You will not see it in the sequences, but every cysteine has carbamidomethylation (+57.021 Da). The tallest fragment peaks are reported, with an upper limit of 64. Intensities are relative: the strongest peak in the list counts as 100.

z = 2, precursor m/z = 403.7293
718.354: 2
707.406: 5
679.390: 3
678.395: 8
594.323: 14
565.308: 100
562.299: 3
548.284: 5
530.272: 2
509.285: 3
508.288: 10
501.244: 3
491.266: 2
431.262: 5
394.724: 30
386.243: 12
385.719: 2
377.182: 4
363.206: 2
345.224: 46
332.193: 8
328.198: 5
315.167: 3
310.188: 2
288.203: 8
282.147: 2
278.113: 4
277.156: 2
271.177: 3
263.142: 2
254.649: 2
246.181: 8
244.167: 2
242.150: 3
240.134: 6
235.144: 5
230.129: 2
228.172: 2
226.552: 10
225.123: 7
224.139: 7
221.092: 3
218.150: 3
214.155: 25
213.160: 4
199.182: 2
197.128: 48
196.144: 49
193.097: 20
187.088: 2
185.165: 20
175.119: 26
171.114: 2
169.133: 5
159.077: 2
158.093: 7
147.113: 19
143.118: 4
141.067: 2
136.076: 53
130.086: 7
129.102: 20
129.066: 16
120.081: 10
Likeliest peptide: QIGYGIR, probability 0.99
PTMs: none
Molecular formula: C36H59N11O10
Calculated mass: 805.4446 Da
Error: -0.7 ppm
Source protein: Flagellar hook protein FlgE (Ferpe_0033, H9U9K2)
Organism: Fervidobacterium pennivorans
Observed mass: 805.444 Da
Order not fixed by the main ion series: none
Assignments: y1 175.12, y2 288.20, y3 345.22, y4 508.29, y4 2+ 254.65, y5 565.31, y6 678.40, b2 242.15, y1-NH3 158.09, y3-NH3 328.20, y4-NH3 491.27, y5-NH3 548.28, b2-H2O 224.14, b2-NH3 225.12, b3-NH3 282.15, b5-H2O 501.24, a2 214.16, a3 271.18, precursor-H2O 2+ 394.72, int IG-CO 143.12, int IG 171.11, int GY-CO 193.10, int GY 221.09, int GYG 278.11, imm. Y 136.08

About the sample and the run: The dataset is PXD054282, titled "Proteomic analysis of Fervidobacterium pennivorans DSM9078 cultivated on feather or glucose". The sample was obtained from Fervidobacterium pennivorans DSM 9078. Conditions of this sample: strain: DSM 9078; genome: CP003260. Protease: trypsin. Acquisition instrument: Orbitrap Exploris 480.